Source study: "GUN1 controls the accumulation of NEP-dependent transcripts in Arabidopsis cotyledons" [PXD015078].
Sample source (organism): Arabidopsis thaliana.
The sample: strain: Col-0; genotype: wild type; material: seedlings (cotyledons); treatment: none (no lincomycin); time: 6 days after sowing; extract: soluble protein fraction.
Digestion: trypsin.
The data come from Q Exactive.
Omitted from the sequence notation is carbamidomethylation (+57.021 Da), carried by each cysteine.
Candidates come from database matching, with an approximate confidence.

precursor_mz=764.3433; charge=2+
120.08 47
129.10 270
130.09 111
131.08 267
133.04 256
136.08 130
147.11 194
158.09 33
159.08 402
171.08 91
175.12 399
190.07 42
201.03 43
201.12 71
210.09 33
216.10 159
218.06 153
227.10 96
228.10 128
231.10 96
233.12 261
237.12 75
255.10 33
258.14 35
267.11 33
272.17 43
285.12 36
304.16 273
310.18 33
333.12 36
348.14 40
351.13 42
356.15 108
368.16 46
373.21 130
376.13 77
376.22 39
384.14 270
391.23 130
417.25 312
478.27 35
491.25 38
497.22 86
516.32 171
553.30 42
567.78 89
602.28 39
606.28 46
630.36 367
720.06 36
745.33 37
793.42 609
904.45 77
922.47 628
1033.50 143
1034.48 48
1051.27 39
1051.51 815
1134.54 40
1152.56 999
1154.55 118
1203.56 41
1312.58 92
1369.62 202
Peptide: SAGCTEEYNVIER (confident, 99%)
Mods: only the fixed ones; Formula: C62H98N18O25S; Calculated monoisotopic mass: 1526.6671 Da; Error: +3.2 ppm; Bonds covered: 11 of 12; Order taken from the database: S1-A2
Peak annotations: {"131.08": "a2", "133.04": "immonium C(cam)", "136.08": "immonium Y", "158.09": "y1-NH3", "159.08": "b2", "175.12": "y1", "190.07": "int GC-CO", "216.10": "b3", "218.06": "int GC", "231.10": "int TE", "304.16": "y2", "348.14": "a4", "376.13": "b4", "417.25": "y3", "516.32": "y4", "567.78": "y9-H2O^2", "630.36": "y5", "793.42": "y6", "904.45": "y7-H2O", "922.47": "y7", "1033.50": "y8-H2O", "1034.48": "y8-NH3", "1051.51": "y8", "1134.54": "y9-H2O", "1152.56": "y9", "1312.58": "y10", "1369.62": "y11"}